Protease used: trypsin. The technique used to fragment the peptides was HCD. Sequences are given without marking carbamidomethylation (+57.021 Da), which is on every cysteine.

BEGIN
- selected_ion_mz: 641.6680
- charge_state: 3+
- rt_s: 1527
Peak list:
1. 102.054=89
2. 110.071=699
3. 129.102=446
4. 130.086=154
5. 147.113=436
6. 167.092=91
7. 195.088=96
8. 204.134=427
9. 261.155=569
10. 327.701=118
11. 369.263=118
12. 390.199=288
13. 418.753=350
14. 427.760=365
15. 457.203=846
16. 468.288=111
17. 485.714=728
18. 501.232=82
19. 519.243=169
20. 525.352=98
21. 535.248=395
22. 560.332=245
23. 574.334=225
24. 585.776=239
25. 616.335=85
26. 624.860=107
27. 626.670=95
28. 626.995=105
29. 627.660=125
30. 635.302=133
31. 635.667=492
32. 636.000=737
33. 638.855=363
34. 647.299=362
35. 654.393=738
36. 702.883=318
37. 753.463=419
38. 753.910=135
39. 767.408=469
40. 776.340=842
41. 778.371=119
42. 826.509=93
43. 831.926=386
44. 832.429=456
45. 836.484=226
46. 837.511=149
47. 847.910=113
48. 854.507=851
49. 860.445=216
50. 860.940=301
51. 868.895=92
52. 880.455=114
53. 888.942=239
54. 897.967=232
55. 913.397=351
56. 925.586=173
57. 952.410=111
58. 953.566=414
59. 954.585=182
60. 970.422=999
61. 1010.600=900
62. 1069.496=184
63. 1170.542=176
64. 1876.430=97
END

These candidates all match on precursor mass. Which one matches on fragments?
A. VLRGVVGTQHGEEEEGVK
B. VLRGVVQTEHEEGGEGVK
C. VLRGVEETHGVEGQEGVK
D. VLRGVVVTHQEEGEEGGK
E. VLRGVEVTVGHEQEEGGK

The peptide is VLRGVEVTVGHEQEEGGK (E). Matched ions (b and y): 4 for A, 4 for B, 7 for C, 12 for D and 32 for E.

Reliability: 99%
Labelled peaks: y1 147.11, y2 204.13, y3 261.16, y4 390.20, y5 519.24, y6 647.30, y7 776.34, y8 913.40, y8++ 457.20, y9 970.42, y9++ 485.71, y10 1069.50, y10++ 535.25, y11 1170.54, y11++ 585.78, y12++ 635.30, b3 369.26, b5 525.35, b6 654.39, b6++ 327.70, b7 753.46, b8 854.51, b8++ 427.76, b9 953.57, b10 1010.60, b11++ 574.33, b12++ 638.86, b13++ 702.88, b14++ 767.41, b15++ 831.93, b16++ 860.45, b17++ 888.94, y1-H2O 129.10, y1-NH3 130.09, y5-H2O 501.23, y9-H2O 952.41, b8-H2O++ 418.75, b9-H2O++ 468.29, a8 826.51, a9 925.59, parent-H2O+++ 635.67, parent-NH3+++ 636.00, int. GH-CO 167.09, int. GH 195.09, immonium E 102.05, immonium H 110.07, b15++ iso1 832.43, b16++ iso1 860.94